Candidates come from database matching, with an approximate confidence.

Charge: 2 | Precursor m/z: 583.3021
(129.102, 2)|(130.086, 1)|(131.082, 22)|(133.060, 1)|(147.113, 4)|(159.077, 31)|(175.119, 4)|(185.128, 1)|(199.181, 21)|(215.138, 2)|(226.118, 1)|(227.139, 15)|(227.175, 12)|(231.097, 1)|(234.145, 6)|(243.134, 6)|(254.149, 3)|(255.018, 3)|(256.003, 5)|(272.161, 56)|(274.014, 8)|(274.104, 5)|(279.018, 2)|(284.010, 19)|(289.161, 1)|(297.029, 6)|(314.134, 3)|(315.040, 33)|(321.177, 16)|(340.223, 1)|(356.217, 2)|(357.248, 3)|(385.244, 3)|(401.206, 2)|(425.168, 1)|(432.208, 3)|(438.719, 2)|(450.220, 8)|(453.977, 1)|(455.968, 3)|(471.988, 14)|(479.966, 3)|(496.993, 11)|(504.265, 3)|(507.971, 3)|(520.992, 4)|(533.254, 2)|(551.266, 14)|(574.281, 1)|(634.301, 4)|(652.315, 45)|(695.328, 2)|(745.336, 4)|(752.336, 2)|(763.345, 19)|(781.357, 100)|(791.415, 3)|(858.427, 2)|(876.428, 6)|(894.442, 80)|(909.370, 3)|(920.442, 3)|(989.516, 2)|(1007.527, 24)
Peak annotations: 129.10 = y1-H2O | 130.09 = y1-NH3 | 131.08 = a2 | 147.11 = y1 | 159.08 = b2 | 185.13 = int. AL | 199.18 = int. LL-CO | 215.14 = int. LE-CO | 227.18 = int. LL | 231.10 = int. ET | 234.15 = y2 | 243.13 = int. LE | 254.15 = b3-H2O | 272.16 = b3 | 321.18 = y3 | 356.22 = int. LLE | 357.25 = a4 | 385.24 = b4 | 432.21 = y4-H2O | 438.72 = y8-H2O(2+) | 450.22 = y4 | 504.27 = y9(2+) | 533.25 = y5-H2O | 551.27 = y5 | 634.30 = y6-H2O | 652.32 = y6 | 763.35 = y7-H2O | 781.36 = y7 | 876.43 = y8-H2O | 894.44 = y8 | 989.52 = y9-H2O | 1007.53 = y9
Suggested sequence: SALLETTESSK
Confidence: very strong, 99%
Modifications: none
Molecular formula: C48H84N12O21
Precursor mass error: +1.9 ppm
Species: Homo sapiens
Precursor neutral mass: 1164.590 Da
Residues whose order the peaks leave open: S1-A2

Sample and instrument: Source species: Homo sapiens. The spectra were recorded with HCD fragmentation.